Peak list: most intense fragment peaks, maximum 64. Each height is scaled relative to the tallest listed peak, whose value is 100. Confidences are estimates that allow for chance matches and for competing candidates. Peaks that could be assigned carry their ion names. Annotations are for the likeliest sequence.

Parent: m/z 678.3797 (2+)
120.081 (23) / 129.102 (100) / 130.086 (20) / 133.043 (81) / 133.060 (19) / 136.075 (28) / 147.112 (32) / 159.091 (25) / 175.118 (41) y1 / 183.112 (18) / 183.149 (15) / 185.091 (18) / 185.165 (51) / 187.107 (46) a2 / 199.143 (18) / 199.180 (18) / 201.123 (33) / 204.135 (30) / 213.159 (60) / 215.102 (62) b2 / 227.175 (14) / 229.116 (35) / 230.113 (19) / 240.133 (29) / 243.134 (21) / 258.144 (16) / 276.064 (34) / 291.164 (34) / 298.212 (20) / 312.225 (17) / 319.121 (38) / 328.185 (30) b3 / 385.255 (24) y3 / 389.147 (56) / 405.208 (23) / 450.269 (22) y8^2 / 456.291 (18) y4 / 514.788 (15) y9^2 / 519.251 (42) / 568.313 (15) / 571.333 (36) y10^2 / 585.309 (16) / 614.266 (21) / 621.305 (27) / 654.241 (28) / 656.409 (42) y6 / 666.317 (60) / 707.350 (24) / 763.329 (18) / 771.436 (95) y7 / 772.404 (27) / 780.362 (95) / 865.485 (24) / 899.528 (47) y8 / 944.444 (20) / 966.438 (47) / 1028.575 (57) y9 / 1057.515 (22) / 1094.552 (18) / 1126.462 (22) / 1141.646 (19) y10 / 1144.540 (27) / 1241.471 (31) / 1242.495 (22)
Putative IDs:
1) DVIEKDSLAPIR, probability 99%
Modified residues: none; Precursor error: -0.6 ppm; Intensity explained: 26%; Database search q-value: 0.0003; Organism: Marchantia polymorpha
Likely co-fragmented peptide: IDC[Carbamidomethyl]WNFNNSGK (2+, m/z 677.79): y1 147.112 | y2 204.135 | b2 229.116 | y3 291.164 | b3 389.147 | y4 405.208 | y5 519.251 | y6 666.317 | y7 780.362 | y8 966.438 | y9 1126.462

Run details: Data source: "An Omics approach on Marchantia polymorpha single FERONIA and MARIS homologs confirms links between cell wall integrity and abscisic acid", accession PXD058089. This sample is of Marchantia polymorpha origin. Conditions of this sample: run type: fraction series; material: thallus with rhizoids; pooled conditions: Tak-1, Tak-2, Mpfer-1, Mpmri-1; extract: strong cation exchange fractionation; fraction: SCX fraction 6. enzyme=trypsin. Note that the data were acquired on Q Exactive Plus with HCD fragmentation.